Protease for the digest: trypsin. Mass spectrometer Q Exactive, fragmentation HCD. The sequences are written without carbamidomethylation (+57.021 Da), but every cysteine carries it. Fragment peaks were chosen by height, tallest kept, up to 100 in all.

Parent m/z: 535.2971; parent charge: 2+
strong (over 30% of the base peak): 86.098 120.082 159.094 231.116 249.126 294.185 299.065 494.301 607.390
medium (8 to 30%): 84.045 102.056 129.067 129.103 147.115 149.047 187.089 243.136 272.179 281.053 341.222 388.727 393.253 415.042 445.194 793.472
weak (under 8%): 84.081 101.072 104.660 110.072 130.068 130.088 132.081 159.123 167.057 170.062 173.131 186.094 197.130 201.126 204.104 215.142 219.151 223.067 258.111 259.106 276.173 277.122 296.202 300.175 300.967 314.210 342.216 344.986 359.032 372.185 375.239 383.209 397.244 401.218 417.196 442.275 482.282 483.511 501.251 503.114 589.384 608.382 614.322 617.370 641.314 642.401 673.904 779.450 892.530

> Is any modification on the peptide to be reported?
No, there is none to report.

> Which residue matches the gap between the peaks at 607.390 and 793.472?
The distance between the peaks is 186.082, which fits the residue mass of tryptophan (W), 186.079.

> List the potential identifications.
EFWLTVFK 99%

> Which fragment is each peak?
84.045 is imm. E-H2O, 84.081 is imm. K-NH3, 86.098 is imm. L/I, 102.056 is a1, 120.082 is imm. F, 129.103 is y1-H2O, 130.088 is y1-NH3, 147.115 is y1, 159.094 is imm. W, 173.131 is int TV-CO, 197.130 is int LT-H2O, 201.126 is int TV, 215.142 is int LT, 249.126 is a2, 259.106 is b2-H2O, 272.179 is int WL-CO, 276.173 is y2-H2O, 277.122 is b2, 294.185 is y2, 296.202 is int LTV-H2O, 300.175 is int WL, 314.210 is int LTV, 388.727 is y6-NH3²⁺, 393.253 is y3, 397.244 is y6²⁺, 445.194 is b3-H2O, 494.301 is y4, 589.384 is y5-H2O, 607.390 is y5, 793.472 is y6

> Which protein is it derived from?
Nucleosome assembly protein 1-like 1 (NAP1L1, P55209), residues 169 to 176.

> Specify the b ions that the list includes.
b2.

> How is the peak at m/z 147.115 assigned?
For m/z 147.115, the assignment is y1: the last residue (K), charge 1+.